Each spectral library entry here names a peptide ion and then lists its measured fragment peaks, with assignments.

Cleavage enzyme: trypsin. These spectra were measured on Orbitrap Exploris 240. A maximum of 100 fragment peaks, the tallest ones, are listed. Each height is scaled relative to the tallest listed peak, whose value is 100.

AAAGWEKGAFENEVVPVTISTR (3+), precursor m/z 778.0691
159.092 5 immonium W
169.097 4
169.134 9 int. VP-CO
171.113 2
171.149 4 int. VV-CO
175.119 6 y1
187.144 3 int. TI-CO
197.128 7 int. VP
199.144 2 int. VV
199.181 2
200.103 2 int. AAG
201.124 2 int. VT
202.090 2
203.086 7
207.113 2
214.119 3 b3
215.140 4 int. TI
216.098 2 int. EN-CO
226.082 2 int. EN-H2O
227.820 8
229.118 2 int. EV
240.134 2
244.093 6 int. EN
244.107 2 int. GW
245.076 2
249.123 2
260.197 2
271.140 3 b4
274.187 3
280.166 2 y5-H2O++
312.156 4
315.146 2 int. AGW
330.166 2
358.162 2
363.199 3 y3
378.225 2 y7-H2O++
383.194 2
387.229 15 y7++
429.224 3 a5
443.252 2
457.217 3 b5
476.283 3 y4
484.263 3
533.272 2
543.278 3
559.767 2 b11++
572.291 2
577.277 2
577.330 15 y5
586.264 2 b6
610.773 2
616.789 4 b12++
629.303 2
647.318 2
672.306 3 b13-H2O++
672.799 2 b13-NH3++
676.396 5 y6
681.309 9 b13++
691.018 2
700.356 3
714.358 1 b7
730.346 2
736.362 3
755.437 2 y7-H2O
756.434 2
760.393 2
772.378 3
773.451 100 y7
776.362 4
835.429 2
842.413 5 b9
846.445 2
847.413 2
868.435 3
870.478 19
872.521 24 y8
898.439 2
900.484 2
905.407 4
921.470 2
939.476 2
963.494 2
971.606 9
972.594 4
976.460 2
987.939 2
989.484 6 b10
999.520 5
1022.603 3
1027.483 2
1028.533 2
1067.538 2
1078.528 2
1118.528 8 b11
1148.508 3
1149.495 2
1227.628 5
1232.575 3 b12
1361.608 6 b13
1460.685 3 b14
Confidence in the match: firm, 99%

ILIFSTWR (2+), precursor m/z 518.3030
167.056 18
172.401 5
175.018 5
175.119 13 y1
199.181 27 a2
203.085 40
221.085 5
227.175 31 b2
227.819 51
228.159 13
235.144 5
243.079 35
271.074 12
281.050 22
281.210 5
299.061 100
326.127 5
332.194 6
341.243 15
344.976 18
355.345 4
359.029 19
415.036 24
431.261 5
452.854 6
453.345 7
454.327 6
502.299 15
545.326 5
549.276 11 y4
565.442 15
566.430 8
601.364 7
678.525 25
679.511 6
696.344 35 y5
697.527 6
698.522 5
757.467 5
764.429 22
791.606 11
809.431 33 y6
922.514 12 y7
Confidence in the match: firm, 99%

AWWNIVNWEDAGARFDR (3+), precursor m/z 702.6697
159.092 100 immonium W
169.076 2
170.060 8
171.149 3
173.128 6
175.119 43 y1
183.113 3
185.165 4 int. IV-CO
187.087 54
187.144 6
200.139 12 int. NI-CO
201.123 5
203.082 5
213.160 3 int. IV
214.097 9
214.119 3 int. VN
215.139 2
227.812 6
227.828 5
228.134 10 int. NI
229.119 3
230.129 43 a2
245.113 2
256.109 3
258.124 55 b2
273.135 6 int. WN-CO
284.103 15
290.147 2 y2
301.130 27 int. WN
327.145 3
327.202 5 int. NIV
345.172 3 int. WW-CO
369.193 4
373.166 5 int. WW
396.709 42 y7++
399.182 3
414.213 10 int. WNI
437.212 5 y3
444.203 6 b3
454.224 10 y8++
468.259 3
513.223 4
518.744 7 y9++
545.199 2 int. NWED
558.243 4 b4
611.622 3
611.784 17 y10++
618.297 6
626.309 3
627.325 3
634.879 2
654.310 4 b5-NH3
660.291 7 y11-NH3++
668.805 47 y11++
671.331 4 b5
674.795 2
704.347 6 y6-NH3
709.832 5 y12-NH3++
718.339 98 y12++
723.332 3
723.828 7
739.916 4
774.402 8 y7-H2O
774.881 39 y13++
778.906 3
779.872 5
792.411 18 y7
823.391 12 y14-NH3++
831.903 79 y14++
837.387 7
853.482 6
889.428 3 y8-H2O
890.409 8 y8-NH3
896.998 3
907.437 4 y8
907.921 3
908.431 5
915.941 4 y15-H2O++
916.430 15 y15-NH3++
924.942 91 y15++
940.514 11
980.461 3
998.035 4
1012.619 3
1018.490 3
1019.456 9 y9-NH3
1036.488 2 y9
1162.495 4
1163.514 4
1205.535 5 y10-NH3
1261.556 7
1319.576 9 y11-NH3
1336.613 3 y11
1374.661 3
1375.644 2
1409.740 3
1410.746 4
1418.649 4 y12-NH3
1488.694 4
1674.771 5
Confidence in the match: firm, 99%